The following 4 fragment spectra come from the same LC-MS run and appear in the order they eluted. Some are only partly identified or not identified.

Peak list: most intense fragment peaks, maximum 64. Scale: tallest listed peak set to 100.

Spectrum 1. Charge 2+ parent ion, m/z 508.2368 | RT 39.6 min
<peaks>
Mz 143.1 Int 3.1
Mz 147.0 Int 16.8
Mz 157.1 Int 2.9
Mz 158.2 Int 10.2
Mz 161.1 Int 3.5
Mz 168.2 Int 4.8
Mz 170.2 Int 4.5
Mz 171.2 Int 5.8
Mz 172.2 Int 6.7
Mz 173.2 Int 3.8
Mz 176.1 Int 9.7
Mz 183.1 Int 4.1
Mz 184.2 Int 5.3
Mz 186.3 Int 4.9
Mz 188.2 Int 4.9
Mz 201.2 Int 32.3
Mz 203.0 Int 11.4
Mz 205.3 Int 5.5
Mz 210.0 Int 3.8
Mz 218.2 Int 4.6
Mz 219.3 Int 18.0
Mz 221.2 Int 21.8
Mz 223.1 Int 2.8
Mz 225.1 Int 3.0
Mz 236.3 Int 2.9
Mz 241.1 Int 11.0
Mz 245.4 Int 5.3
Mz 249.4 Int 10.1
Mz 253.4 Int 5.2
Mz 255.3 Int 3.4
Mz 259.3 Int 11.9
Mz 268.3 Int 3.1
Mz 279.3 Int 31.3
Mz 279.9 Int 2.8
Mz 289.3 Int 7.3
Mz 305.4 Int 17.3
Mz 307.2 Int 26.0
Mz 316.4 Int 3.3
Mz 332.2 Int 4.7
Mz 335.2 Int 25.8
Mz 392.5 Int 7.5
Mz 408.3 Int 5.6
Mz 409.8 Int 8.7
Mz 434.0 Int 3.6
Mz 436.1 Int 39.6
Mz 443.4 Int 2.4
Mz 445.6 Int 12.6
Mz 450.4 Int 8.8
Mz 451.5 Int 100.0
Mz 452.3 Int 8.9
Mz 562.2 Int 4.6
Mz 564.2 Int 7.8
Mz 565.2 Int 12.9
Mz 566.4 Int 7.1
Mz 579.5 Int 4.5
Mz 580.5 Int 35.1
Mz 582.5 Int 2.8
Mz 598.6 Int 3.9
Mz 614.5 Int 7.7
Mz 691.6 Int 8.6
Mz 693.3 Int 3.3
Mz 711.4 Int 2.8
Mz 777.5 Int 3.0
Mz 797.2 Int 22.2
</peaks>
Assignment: unknown

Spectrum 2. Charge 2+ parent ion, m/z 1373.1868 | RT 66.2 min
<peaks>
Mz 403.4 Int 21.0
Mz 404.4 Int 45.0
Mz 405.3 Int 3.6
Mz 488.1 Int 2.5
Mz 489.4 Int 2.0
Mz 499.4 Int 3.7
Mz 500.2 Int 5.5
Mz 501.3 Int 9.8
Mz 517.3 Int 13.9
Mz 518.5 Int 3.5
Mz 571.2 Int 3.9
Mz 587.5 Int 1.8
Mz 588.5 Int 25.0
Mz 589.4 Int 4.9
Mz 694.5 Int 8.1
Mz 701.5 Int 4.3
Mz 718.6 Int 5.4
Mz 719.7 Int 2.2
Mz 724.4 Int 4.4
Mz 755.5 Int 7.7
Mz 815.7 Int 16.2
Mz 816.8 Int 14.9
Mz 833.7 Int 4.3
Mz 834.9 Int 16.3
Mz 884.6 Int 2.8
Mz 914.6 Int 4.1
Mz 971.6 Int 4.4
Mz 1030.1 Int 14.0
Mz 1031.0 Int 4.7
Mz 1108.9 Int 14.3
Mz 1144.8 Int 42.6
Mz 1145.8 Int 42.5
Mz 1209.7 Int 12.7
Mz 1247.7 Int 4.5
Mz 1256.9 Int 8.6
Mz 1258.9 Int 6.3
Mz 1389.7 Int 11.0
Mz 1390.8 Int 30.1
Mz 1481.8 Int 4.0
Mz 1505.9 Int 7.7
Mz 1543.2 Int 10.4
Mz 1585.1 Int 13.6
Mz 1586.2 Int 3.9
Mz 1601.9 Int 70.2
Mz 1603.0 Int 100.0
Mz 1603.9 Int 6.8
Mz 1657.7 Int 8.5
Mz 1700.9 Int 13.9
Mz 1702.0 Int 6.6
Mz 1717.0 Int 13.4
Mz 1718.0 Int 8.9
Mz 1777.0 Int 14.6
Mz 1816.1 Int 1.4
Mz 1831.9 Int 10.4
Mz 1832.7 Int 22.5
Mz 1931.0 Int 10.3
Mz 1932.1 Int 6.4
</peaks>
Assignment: (itraq8)-VIAINVDDPDAANYHDISDVER
Estimated probability: 0.99
Fragment assignments:
- y3, 403.4
- y6, 718.6
- y7, 833.7
- y10, 1247.7
- y12, 1389.7
- y14, 1601.9
- y15, 1717.0
- y16, 1831.9
- y17, 1931.0
- b1, 404.4
- b2, 517.3
- b3, 588.5
- b5, 815.7
- b6, 914.6
- b7, 1030.1
- b8, 1144.8
- y4-17, 501.3
- y5-18, 587.5
- b2-18, 499.4
- b12-17, 1481.8
- a2, 489.4
- b1 13C, 405.3
- b3 13C, 589.4
- y6 13C, 719.7
- b7 13C, 1031.0
- y15 13C, 1718.0
- y17 13C, 1932.1

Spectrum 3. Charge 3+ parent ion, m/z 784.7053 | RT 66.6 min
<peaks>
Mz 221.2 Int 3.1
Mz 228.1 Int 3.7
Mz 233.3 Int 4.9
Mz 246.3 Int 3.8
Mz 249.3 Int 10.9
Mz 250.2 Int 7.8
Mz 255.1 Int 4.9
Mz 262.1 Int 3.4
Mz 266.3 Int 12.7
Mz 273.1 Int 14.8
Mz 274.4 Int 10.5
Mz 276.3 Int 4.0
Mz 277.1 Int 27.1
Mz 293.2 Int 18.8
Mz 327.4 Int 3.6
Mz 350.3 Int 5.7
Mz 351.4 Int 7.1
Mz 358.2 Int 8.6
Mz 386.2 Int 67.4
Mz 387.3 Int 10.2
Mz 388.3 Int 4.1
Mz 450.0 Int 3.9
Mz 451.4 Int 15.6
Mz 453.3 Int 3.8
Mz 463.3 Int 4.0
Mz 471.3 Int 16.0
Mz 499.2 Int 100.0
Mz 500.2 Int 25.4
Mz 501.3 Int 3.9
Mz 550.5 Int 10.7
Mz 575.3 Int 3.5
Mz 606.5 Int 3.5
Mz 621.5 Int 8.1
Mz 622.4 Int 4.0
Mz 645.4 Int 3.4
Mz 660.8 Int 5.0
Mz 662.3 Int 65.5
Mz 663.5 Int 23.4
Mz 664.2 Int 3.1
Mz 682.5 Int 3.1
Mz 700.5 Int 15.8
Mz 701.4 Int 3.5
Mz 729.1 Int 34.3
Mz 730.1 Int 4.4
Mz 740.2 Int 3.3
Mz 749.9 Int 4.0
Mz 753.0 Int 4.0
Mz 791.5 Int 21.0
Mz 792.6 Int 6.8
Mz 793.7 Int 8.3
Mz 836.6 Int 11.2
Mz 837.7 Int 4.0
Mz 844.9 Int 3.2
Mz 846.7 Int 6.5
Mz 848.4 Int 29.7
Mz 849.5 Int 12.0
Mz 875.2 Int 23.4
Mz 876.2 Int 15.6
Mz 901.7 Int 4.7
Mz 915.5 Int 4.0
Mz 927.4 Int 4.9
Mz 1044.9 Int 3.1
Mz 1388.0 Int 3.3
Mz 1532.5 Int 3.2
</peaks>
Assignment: no confident match

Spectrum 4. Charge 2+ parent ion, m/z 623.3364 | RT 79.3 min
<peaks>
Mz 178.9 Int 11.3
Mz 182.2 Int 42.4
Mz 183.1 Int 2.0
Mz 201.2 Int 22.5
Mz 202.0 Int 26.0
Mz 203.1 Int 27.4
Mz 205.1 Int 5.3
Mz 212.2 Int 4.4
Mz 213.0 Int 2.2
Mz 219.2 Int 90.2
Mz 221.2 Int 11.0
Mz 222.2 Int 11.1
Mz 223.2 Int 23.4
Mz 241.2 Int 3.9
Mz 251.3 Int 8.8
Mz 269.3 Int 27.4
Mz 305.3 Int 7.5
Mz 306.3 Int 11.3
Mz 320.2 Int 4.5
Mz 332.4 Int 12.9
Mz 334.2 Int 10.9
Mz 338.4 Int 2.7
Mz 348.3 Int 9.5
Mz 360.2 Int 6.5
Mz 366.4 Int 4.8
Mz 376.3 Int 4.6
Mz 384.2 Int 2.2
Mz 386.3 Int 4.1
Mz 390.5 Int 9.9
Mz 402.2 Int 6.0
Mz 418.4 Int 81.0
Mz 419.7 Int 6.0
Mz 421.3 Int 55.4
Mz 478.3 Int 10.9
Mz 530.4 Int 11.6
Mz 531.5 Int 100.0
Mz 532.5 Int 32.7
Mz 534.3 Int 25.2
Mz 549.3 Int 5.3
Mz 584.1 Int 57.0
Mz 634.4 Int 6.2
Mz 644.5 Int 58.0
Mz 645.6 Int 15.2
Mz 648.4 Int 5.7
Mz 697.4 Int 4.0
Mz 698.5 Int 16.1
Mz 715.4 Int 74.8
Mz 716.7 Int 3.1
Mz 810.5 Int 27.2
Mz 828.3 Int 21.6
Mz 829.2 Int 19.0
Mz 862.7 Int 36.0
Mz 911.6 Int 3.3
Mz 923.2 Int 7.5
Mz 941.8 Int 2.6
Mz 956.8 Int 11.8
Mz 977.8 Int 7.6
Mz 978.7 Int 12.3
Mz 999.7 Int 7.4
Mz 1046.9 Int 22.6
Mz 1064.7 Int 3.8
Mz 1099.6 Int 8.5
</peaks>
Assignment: no peptide assigned

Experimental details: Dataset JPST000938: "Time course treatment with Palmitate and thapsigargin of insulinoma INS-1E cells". Sample source (organism): Rattus rattus. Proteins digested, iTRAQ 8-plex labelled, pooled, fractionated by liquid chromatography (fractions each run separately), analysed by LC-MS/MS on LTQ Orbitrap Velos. Sample details: material: INS-1E insulinoma cells; strain: INS-1E. Digestion enzyme: trypsin. Precursors were fragmented using CID; instrument: LTQ Orbitrap Velos. Fragment masses are of low resolution, good to about 0.5 m/z.